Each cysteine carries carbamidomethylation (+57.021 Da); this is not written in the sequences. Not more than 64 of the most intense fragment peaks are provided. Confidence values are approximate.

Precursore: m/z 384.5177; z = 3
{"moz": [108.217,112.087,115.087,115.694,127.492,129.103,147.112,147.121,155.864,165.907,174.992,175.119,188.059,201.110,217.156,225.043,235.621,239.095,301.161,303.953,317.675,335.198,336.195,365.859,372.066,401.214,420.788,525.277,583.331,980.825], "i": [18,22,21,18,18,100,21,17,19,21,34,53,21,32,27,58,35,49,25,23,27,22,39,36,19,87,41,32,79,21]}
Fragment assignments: no ion series assigned
Suggested sequence: not identified

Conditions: The sample was taken from Homo sapiens. Sample details: material: cultured cells (cell line). Note that the instrument was Q Exactive HF.